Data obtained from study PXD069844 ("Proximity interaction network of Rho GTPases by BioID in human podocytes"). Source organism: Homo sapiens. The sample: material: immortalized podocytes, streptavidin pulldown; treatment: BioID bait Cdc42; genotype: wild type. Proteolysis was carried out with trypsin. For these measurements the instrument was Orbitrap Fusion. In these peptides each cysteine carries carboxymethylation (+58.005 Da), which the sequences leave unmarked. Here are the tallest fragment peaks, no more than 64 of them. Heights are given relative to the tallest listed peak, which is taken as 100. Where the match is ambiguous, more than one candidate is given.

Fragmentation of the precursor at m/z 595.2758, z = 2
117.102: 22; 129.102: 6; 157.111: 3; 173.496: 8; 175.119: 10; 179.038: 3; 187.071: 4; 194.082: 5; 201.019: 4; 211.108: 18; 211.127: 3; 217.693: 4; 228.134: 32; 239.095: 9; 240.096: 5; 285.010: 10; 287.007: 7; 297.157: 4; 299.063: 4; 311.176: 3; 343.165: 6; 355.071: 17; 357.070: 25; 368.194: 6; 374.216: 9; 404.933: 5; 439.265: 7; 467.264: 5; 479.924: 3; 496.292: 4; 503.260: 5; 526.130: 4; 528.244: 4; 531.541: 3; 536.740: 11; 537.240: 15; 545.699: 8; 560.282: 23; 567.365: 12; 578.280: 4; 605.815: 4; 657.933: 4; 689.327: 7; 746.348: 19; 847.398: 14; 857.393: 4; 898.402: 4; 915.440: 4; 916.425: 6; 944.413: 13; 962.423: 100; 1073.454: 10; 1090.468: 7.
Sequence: VQS[Formyl]TGEGEAQR [0.90]
Modifications: formylation on S3; Monoisotopic mass: 1188.5371 Da; Precursor mass error: -0.0 ppm; Intensity explained: 57%; Backbone bonds with an ion: 9 of 10; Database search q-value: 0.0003; Protein: Protein FAM91A1 (FAM91A1, Q658Y4); Order not shown by the fragments: A9-Q10
Peak annotations: 157.111 is y1-H2O, 175.119 is y1, 187.071 is internal GE, 211.108 is b2-NH3, 228.134 is b2, 343.165 is b3, 374.216 is y3, 503.260 is y4, 536.740 is y10-H2O++, 537.240 is y10-NH3++, 560.282 is y5, 689.327 is y6, 746.348 is y7, 847.398 is y8, 944.413 is y9-H2O, 962.423 is y9, 1073.454 is y10-NH3, 1090.468 is y10